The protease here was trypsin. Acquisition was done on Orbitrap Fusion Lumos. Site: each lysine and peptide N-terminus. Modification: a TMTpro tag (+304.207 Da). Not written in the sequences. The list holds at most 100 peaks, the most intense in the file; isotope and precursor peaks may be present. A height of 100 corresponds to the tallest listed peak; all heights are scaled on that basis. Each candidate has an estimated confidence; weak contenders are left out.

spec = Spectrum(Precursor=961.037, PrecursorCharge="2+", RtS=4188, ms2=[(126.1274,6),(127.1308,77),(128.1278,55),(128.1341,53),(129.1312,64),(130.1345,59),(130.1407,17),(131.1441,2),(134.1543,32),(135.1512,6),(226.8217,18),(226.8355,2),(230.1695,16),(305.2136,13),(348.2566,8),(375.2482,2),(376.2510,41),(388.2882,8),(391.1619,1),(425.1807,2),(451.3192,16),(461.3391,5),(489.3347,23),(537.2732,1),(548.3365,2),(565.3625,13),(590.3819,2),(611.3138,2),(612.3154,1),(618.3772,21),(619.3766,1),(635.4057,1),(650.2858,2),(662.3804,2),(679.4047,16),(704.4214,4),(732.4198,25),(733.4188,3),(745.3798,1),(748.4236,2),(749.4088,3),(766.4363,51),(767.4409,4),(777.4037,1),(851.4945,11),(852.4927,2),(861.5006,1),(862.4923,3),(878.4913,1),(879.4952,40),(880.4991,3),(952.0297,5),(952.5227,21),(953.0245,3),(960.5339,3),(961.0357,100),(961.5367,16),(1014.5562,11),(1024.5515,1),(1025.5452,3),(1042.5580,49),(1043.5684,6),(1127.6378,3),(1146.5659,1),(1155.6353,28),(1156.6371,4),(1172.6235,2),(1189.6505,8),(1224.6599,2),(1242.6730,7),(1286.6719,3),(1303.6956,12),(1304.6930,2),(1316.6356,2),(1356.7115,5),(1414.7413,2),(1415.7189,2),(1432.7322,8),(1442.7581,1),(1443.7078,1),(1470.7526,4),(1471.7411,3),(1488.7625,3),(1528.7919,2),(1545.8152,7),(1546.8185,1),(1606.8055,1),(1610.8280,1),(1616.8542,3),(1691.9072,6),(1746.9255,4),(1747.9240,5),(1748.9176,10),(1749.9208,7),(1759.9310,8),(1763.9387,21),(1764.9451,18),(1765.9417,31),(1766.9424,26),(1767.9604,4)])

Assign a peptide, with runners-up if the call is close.
1) AIENFYISNNK (prob. 0.99)

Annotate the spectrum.
961.0357 → precursor^2
127.1308 → reporter
129.1312 → reporter
130.1345 → reporter
128.1278 → reporter
128.1341 → reporter
766.4363 → y4
1042.5580 → b6
376.2510 → b1
879.4952 → b5
134.1543 → reporter
1155.6353 → b7
732.4198 → b4
489.3347 → b2
618.3772 → b3
952.5227 → precursor-NH3^2
130.1407 → reporter
451.3192 → y1
961.5367 → precursor^2+i
679.4047 → y3
305.2136 → intact tag
565.3625 → y2
1303.6956 → y8
851.4945 → a5
1014.5562 → a6
1432.7322 → y9
348.2566 → a1
1189.6505 → y7
1242.6730 → b8
1545.8152 → y10
135.1512 → reporter
1043.5684 → b6+i
126.1274 → reporter
952.0297 → precursor-H2O^2
461.3391 → a2
1356.7115 → b9
767.4409 → y4+i
704.4214 → a4
1470.7526 → b10
1156.6371 → b7+i
880.4991 → b5+i
953.0245 → precursor-NH3^2+i
749.4088 → y4-NH3
1127.6378 → a7
1286.6719 → y8-NH3
733.4188 → b4+i
862.4923 → y5-NH3
590.3819 → a3
1528.7919 → y10-NH3
852.4927 → a5+i
548.3365 → y2-NH3
1172.6235 → y7-NH3
1415.7189 → y9-NH3
131.1441 → reporter
1224.6599 → b8-H2O
748.4236 → y4-H2O
1304.6930 → y8+i
425.1807 → NFY internal
662.3804 → y3-NH3
619.3766 → b3+i
391.1619 → ENF internal
1442.7581 → a10
1546.8185 → y10+i

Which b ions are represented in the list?
b1, b2, b3, b4, b5, b6, b7, b8, b9 and b10.